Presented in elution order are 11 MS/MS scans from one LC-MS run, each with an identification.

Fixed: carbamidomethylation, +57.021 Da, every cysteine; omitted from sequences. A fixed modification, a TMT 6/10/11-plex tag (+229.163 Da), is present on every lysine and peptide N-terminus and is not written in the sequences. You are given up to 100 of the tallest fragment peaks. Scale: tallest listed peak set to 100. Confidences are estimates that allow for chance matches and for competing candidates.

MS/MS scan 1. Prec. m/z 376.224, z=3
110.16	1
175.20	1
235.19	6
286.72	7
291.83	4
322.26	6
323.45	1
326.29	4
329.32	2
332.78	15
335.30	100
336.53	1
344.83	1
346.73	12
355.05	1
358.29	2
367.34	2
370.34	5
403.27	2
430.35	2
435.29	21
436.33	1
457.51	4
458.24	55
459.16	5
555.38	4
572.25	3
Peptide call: VEPHLFR
Match confidence: very high
Cleavages seen: 5 of 6 | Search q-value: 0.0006 | Protein's organism: Paratrimastix pyriformis | Measured neutral mass: 1125.650 Da | Order taken from the database: F6-R7
Matched peaks: 286.72: y4++; 322.26: y2; 329.32: b1; 335.30: y5++; 346.73: b4++; 370.34: precursor-H2O+++; 430.35: a2; 435.29: y3; 436.33: y3 13C; 458.24: b2; 459.16: b2 13C; 555.38: b3; 572.25: y4

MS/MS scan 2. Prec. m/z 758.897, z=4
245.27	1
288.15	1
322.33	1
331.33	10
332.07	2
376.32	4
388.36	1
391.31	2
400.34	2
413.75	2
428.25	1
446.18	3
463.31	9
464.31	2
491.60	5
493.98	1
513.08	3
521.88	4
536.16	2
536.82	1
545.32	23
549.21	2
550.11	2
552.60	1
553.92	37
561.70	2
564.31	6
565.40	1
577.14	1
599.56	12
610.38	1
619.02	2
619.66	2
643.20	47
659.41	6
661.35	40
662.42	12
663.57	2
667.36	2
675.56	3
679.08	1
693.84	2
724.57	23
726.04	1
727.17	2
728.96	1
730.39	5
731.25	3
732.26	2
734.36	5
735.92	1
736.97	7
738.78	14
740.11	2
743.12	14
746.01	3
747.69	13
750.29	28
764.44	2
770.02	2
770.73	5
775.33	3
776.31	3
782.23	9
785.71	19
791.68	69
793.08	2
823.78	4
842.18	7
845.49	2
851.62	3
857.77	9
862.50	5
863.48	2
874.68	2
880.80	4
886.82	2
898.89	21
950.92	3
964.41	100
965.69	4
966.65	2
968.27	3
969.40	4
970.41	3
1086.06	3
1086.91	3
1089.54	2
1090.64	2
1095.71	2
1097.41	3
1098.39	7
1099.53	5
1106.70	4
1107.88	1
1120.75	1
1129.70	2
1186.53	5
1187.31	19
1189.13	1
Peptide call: EVCAHCEKPLIMPM[Oxidation]SNPTSK
Match confidence: high
Other candidates: EVCAHCEKPLIM[Oxidation]PMSNPTSK - very low
Positional isomers that this scan does not fully resolve.
Cleavages seen: 10 of 19 | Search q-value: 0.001 | Protein's organism: Paratrimastix pyriformis | Measured neutral mass: 3031.559 Da | Order taken from the database: E1-A4, H5-L10, P13-M14
Matched peaks (top candidate): 331.33: y4++ or a1; 376.32: y1; 463.31: y2; 464.31: y2 13C; 553.92: y8++; 564.31: y3; 565.40: y3 13C; 599.56: b11+++; 643.20: b12+++; 661.35: y4; 662.42: y4 13C; 724.57: b14+++; 775.33: y5; 782.23: y16+++; 785.71: b9++ or b16-H2O+++; 791.68: b16+++; 842.18: b10++; 857.77: b18+++; 862.50: y6; 863.48: y6 13C; 898.89: b11++; 964.41: b12++; 1086.06: b14++; 1089.54: y8-NH3; 1090.64: y8-NH3 13C; 1097.41: b7-H2O; 1106.70: y8; 1107.88: y8 13C; 1186.53: b16++

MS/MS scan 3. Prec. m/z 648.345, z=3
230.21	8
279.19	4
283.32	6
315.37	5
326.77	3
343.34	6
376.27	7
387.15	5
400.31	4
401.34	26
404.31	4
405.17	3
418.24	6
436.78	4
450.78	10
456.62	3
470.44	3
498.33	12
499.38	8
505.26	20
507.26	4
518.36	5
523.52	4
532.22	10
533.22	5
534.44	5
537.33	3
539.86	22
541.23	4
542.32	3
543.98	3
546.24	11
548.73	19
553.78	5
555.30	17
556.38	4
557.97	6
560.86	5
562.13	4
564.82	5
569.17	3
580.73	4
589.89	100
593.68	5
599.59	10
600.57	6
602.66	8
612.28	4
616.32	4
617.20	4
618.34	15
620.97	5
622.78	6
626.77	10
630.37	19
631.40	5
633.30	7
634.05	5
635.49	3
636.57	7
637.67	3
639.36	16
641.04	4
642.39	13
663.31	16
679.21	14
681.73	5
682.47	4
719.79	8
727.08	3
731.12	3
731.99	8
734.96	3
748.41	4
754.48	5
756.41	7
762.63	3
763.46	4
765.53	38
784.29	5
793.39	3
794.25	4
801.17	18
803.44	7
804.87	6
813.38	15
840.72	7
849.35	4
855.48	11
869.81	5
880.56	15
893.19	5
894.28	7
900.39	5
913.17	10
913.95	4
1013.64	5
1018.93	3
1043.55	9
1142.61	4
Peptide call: RTNAEVYDFLSTAAR
Match confidence: very high
Cleavages seen: 7 of 14 | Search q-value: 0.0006 | Measured neutral mass: 1942.013 Da | Order taken from the database: R1-E5, T12-R15
Matched peaks: 401.34: b5++ or y4-NH3; 418.24: y4; 450.78: b6++; 505.26: y5; 532.22: b7++; 589.89: b8++; 618.34: y6; 642.39: precursor-H2O+++; 765.53: y7; 880.56: y8; 1043.55: y9; 1142.61: y10

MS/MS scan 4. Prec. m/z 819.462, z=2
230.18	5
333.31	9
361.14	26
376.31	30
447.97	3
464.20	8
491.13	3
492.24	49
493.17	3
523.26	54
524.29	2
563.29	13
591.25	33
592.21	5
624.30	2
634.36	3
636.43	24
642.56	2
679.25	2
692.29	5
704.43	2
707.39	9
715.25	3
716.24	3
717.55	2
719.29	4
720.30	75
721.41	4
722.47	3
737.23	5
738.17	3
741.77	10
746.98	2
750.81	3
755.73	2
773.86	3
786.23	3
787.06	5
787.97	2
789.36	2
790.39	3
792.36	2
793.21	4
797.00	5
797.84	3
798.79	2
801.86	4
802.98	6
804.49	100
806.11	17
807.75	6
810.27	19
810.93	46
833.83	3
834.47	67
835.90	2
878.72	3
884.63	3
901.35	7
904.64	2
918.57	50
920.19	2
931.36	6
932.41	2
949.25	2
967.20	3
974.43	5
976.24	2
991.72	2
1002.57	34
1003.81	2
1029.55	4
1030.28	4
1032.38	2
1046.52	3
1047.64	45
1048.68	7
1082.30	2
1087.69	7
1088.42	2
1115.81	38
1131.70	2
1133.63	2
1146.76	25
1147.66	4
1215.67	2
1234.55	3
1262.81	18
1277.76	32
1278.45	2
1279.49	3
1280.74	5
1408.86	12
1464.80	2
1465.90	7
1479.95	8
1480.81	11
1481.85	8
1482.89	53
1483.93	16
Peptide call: MMVENPALFK
Match confidence: very high
Cleavages seen: 9 of 9 | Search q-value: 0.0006 | Protein's organism: Paratrimastix pyriformis | Measured neutral mass: 1636.909 Da | Order taken from the database: none
Matched peaks: 333.31: a1; 361.14: b1; 376.31: y1; 464.20: a2; 492.24: b2; 493.17: b2 13C; 523.26: y2; 563.29: a3; 591.25: b3; 592.21: b3 13C; 636.43: y3; 707.39: y4; 720.30: b4; 721.41: b4 13C; 804.49: y5; 810.93: precursor-H2O++; 834.47: b5; 918.57: y6; 931.36: b6; 932.41: b6 13C; 1002.57: b7; 1029.55: y7-H2O; 1047.64: y7; 1048.68: y7 13C; 1115.81: b8; 1146.76: y8; 1147.66: y8 13C; 1262.81: b9; 1277.76: y9

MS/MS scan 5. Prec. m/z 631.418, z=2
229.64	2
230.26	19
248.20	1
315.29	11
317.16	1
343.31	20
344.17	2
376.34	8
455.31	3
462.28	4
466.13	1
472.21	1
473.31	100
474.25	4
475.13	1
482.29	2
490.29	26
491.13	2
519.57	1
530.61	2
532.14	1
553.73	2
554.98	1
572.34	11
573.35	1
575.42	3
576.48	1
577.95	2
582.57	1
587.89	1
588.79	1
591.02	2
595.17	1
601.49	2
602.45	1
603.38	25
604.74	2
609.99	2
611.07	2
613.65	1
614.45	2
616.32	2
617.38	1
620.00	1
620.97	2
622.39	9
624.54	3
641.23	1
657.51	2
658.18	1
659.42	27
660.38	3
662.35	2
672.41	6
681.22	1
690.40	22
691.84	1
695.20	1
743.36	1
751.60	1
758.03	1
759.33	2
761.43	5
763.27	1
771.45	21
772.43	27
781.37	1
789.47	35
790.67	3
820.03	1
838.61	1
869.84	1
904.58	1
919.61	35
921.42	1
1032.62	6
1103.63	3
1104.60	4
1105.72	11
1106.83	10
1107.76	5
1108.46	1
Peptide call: LFLSVPK
Match confidence: very high
Cleavages seen: 6 of 6 | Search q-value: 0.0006 | Protein's organism: Paratrimastix pyriformis | Measured neutral mass: 1260.821 Da | Order taken from the database: none
Matched peaks: 315.29: a1; 343.31: b1; 376.34: y1; 455.31: y2-H2O; 462.28: a2; 473.31: y2; 474.25: y2 13C; 490.29: b2; 491.13: b2 13C; 572.34: y3; 573.35: y3 13C; 575.42: a3; 603.38: b3; 622.39: precursor-H2O++; 659.42: y4; 660.38: y4 13C; 672.41: b4-H2O; 690.40: b4; 761.43: a5; 771.45: b5-H2O; 772.43: y5; 789.47: b5; 919.61: y6

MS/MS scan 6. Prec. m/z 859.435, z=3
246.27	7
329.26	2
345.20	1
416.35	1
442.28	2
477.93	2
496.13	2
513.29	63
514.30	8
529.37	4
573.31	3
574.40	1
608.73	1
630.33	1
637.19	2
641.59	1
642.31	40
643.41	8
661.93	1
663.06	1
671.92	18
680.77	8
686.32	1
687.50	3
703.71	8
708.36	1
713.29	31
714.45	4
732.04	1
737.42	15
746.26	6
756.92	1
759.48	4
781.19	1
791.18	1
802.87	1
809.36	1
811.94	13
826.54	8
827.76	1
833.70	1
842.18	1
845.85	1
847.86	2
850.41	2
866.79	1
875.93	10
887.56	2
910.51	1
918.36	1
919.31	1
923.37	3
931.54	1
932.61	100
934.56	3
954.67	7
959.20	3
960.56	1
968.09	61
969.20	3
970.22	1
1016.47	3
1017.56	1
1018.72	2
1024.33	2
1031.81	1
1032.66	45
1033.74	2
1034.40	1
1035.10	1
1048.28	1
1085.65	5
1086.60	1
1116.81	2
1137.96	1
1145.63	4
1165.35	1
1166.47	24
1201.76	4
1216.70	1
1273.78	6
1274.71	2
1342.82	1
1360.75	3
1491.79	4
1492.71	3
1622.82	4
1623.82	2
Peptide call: VTVTEQEEQSMMQIAEPAVAR
Match confidence: very high
Cleavages seen: 16 of 20 | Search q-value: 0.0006 | Protein's organism: Paratrimastix pyriformis | Measured neutral mass: 2575.283 Da | Order taken from the database: V1-V3, T4-E5, P17-A18
Matched peaks: 246.27: y2; 513.29: y5; 514.30: y5 13C; 529.37: b3; 642.31: y6; 643.41: y6 13C; 671.92: b10-H2O++; 680.77: b10++; 713.29: y7; 714.45: y7 13C; 737.42: b11-H2O++; 759.48: b5; 811.94: b12++; 826.54: y8; 875.93: b13++; 887.56: b6; 932.61: b14++; 954.67: y9; 959.20: b15-H2O++; 968.09: b15++; 1016.47: b7; 1017.56: b7 13C; 1032.66: b16++; 1085.65: y10; 1086.60: y10 13C; 1116.81: b18++; 1145.63: b8; 1166.47: b19++; 1201.76: b20++; 1273.78: b9; 1274.71: b9 13C; 1360.75: b10; 1491.79: b11; 1492.71: b11 13C; 1622.82: b12; 1623.82: b12 13C

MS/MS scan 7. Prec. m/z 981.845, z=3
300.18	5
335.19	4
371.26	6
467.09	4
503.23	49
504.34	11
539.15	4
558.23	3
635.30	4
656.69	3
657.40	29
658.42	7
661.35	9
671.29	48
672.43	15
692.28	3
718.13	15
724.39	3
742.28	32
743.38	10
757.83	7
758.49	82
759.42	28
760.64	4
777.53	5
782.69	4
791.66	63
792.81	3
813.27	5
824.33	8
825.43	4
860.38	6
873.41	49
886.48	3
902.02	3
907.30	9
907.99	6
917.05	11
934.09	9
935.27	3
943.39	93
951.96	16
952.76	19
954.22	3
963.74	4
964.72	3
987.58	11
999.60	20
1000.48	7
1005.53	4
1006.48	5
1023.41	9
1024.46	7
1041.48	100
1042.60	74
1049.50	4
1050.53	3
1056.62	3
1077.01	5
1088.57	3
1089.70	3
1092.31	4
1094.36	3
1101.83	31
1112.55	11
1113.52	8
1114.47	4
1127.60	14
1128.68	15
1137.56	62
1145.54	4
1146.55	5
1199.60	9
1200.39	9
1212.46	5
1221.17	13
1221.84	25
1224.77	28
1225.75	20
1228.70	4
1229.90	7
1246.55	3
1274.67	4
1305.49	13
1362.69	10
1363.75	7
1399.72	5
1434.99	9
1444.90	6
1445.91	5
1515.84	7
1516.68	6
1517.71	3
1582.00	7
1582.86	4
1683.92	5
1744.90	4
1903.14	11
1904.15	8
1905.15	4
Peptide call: LQSVTPGSPQPLFYSAPMAAPAPASTQ
Match confidence: very high
Cleavages seen: 16 of 26 | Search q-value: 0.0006 | Protein's organism: Paratrimastix pyriformis | Measured neutral mass: 2942.513 Da | Order taken from the database: L1-S3, P6-S8, P9-Q10, P17-M18, P21-A22, P23-A24, S25-Q27
Matched peaks: 335.19: y3; 503.23: y5; 504.34: y5 13C; 558.23: b3; 657.40: b4; 658.42: b4 13C; 661.35: b11++; 671.29: y7; 672.43: y7 13C; 718.13: b12++; 724.39: y8-H2O; 742.28: y8; 743.38: y8 13C; 758.49: b5; 759.42: b5 13C; 791.66: b13++; 813.27: y9; 873.41: b14++; 951.96: b16++; 999.60: b8; 1023.41: y11-H2O; 1041.48: y11; 1042.60: y11 13C; 1101.83: b19++; 1112.55: y12; 1113.52: y12 13C; 1137.56: b20++; 1199.60: y13; 1221.17: b22++; 1224.77: b10; 1225.75: b10 13C; 1305.49: b24++; 1362.69: y14; 1363.75: y14 13C; 1434.99: b12; 1582.00: b13; 1582.86: b13 13C; 1744.90: b14; 1903.14: b16; 1904.15: b16 13C

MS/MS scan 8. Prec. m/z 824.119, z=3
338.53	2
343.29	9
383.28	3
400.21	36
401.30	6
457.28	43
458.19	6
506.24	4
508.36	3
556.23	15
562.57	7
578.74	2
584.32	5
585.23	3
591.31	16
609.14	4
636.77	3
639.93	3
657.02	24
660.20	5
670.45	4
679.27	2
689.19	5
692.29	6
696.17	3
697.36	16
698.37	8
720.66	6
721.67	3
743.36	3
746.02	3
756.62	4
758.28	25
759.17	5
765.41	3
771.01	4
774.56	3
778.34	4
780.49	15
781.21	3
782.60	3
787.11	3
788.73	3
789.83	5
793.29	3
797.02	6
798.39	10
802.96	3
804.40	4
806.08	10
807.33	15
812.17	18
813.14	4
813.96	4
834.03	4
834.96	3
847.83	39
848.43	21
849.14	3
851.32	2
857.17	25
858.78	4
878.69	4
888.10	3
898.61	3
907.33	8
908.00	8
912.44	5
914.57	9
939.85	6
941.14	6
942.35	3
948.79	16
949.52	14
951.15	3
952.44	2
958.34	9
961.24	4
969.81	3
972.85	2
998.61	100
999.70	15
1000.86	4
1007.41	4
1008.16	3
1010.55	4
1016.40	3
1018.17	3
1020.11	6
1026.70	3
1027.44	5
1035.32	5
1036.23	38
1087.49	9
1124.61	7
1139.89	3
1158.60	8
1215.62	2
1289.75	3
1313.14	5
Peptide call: VAALICGPLGMAETVTTVGGPAR
Match confidence: very high
Cleavages seen: 13 of 22 | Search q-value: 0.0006 | Protein's organism: Paratrimastix pyriformis | Measured neutral mass: 2469.335 Da | Order taken from the database: V1-L4, C6-G7, P8-L9, T14-V15, P21-R23
Matched peaks: 343.29: y3; 400.21: y4 or b2; 457.28: y5; 458.19: y5 13C; 556.23: y6; 584.32: b4; 585.23: b4 13C; 591.31: b10++; 657.02: b11++; 697.36: b5; 698.37: b5 13C; 758.28: y8; 759.17: y8 13C; 798.39: b14-H2O++ or y17-H2O++; 807.33: y17++ or b14++; 847.83: b15-H2O++; 857.17: b15++ or y9; 907.33: b16++; 914.57: b7; 958.34: y10; 998.61: b18-H2O++; 1036.23: y21++ or b19++; 1087.49: y11; 1124.61: b9; 1158.60: y12

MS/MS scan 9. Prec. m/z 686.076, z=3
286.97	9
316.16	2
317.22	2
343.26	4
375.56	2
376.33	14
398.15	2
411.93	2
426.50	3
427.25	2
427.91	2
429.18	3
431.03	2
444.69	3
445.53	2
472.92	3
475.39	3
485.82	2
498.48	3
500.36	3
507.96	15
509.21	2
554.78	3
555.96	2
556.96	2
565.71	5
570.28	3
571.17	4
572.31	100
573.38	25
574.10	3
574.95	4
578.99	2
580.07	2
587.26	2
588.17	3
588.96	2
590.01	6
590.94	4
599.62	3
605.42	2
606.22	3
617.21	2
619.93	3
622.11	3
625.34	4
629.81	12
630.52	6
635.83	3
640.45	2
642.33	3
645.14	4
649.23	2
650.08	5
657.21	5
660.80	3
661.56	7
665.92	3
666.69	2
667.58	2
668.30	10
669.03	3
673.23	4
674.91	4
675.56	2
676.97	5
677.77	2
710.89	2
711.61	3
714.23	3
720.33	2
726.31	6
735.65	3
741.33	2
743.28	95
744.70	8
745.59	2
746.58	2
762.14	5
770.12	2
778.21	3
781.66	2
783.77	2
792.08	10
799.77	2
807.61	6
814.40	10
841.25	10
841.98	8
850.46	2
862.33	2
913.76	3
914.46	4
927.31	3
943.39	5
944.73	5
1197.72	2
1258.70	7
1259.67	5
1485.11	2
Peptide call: LTWLAEAEDLLPVK
Match confidence: very high
Cleavages seen: 7 of 13 | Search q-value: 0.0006 | Protein's organism: Paratrimastix pyriformis | Measured neutral mass: 2055.206 Da | Order taken from the database: L1-A5, E8-D9
Matched peaks: 286.97: y3++; 376.33: y1; 475.39: y2; 507.96: b7++; 572.31: y3; 573.38: y3 13C; 629.81: b9++; 668.30: y4-NH3; 743.28: b4 or b11++; 814.40: b5; 841.25: b13++; 943.39: b6; 1258.70: b9; 1259.67: b9 13C

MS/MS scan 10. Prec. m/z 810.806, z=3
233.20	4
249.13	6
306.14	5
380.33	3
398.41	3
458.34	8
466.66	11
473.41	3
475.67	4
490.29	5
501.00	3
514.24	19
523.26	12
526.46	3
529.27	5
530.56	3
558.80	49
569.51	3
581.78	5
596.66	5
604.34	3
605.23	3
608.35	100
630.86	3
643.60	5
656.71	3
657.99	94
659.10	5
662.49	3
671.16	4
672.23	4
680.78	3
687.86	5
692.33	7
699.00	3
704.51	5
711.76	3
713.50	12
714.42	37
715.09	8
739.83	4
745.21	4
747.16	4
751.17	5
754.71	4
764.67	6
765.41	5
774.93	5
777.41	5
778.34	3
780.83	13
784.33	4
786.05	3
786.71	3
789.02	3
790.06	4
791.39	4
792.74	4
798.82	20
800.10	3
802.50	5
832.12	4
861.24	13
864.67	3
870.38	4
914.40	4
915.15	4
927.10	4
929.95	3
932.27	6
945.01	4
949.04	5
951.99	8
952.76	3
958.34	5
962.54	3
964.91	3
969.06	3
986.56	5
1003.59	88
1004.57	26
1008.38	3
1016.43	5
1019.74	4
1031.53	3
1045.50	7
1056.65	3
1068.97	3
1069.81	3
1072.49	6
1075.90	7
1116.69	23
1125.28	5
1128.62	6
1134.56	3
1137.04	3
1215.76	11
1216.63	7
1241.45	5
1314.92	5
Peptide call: AQCLETIAVVLPTLYAGLLR
Match confidence: very high
Cleavages seen: 8 of 19 | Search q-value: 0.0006 | Protein's organism: Paratrimastix pyriformis | Measured neutral mass: 2429.396 Da | Order taken from the database: A1-T6, A8-V9, P12-L14, G17-R20
Matched peaks: 458.34: y4; 466.66: b6++; 523.26: b7++; 529.27: y5; 558.80: y10++; 608.35: y11++; 657.99: y12++ or b10++; 692.33: y6; 714.42: b11++; 861.24: b14-H2O++; 1003.59: y9; 1004.57: y9 13C; 1045.50: b7; 1116.69: y10 or b8; 1215.76: y11 or b9

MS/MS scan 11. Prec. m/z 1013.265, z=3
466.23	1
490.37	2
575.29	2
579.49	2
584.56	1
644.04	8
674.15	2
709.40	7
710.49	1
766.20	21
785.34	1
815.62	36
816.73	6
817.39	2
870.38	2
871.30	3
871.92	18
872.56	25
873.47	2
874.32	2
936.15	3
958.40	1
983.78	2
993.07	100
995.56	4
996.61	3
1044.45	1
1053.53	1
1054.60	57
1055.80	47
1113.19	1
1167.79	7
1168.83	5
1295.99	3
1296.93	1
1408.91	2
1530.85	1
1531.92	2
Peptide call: FIPAADSLLEMIVLQLPSPVVAQK
Match confidence: high
Cleavages seen: 9 of 23 | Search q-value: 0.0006 | Measured neutral mass: 3036.773 Da | Order taken from the database: F1-I2, P3-E10, P17-V21, A22-K24
Matched peaks: 490.37: b2; 575.29: y3; 644.04: b10++; 709.40: b11++; 766.20: b12++; 815.62: b13++; 871.92: b14++; 936.15: b15++; 993.07: b16++; 1054.60: y8; 1167.79: y9; 1168.83: y9 13C; 1295.99: y10; 1296.93: y10 13C; 1530.85: b12; 1531.92: b12 13C

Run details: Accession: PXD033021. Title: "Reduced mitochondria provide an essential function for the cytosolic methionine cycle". Species of origin: Paratrimastix pyriformis. Digestion enzyme: trypsin. Instrument and fragmentation method: Orbitrap Fusion, CID. Fragment tolerance: 0.5 m/z.